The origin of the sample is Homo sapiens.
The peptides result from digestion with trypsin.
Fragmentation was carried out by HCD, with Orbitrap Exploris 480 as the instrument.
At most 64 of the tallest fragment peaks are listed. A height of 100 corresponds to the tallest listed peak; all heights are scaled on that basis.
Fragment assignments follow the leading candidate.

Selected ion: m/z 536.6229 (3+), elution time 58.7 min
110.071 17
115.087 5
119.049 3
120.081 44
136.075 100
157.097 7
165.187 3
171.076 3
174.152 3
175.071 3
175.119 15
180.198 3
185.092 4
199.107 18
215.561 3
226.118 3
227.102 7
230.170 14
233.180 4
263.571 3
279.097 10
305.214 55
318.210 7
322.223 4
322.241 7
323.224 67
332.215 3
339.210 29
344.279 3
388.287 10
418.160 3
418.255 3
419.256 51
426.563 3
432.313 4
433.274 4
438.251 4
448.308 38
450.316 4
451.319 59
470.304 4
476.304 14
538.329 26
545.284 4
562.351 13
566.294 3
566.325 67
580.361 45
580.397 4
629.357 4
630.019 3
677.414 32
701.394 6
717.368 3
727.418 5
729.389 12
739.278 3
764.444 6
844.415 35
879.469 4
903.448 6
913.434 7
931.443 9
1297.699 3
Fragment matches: 451.32 (y1) | 580.36 (y2) | 677.41 (y3) | 339.21 (y3^2) | 764.44 (y4) | 879.47 (y5) | 419.26 (b1) | 566.33 (b2) | 729.39 (b3) | 844.42 (b4) | 931.44 (b5) | 562.35 (y2-H2O) | 913.43 (b5-H2O) | 538.33 (a2) | 701.39 (a3) | 903.45 (a5) | 157.10 (internal-SP-CO) | 185.09 (internal-SP) | 199.11 (internal-PE-CO) | 227.10 (internal-PE) | 279.10 (internal-YD) | 120.08 (imm(F)) | 136.08 (imm(Y)) | 305.21 (tag ion)
Likeliest peptide: (tmtpro)-NFYDSPEK(tmtpro)
Certainty: firm, 99%
Mods: a TMTpro tag on the N-terminus and a TMTpro tag on K8
Precursor error: -1.2 ppm
Bond coverage: 7 of 7
From protein: NADH dehydrogenase [ubiquinone] 1 beta subcomplex subunit 5, mitochondrial (NDUFB5, O43674)
Order not shown by the fragments: none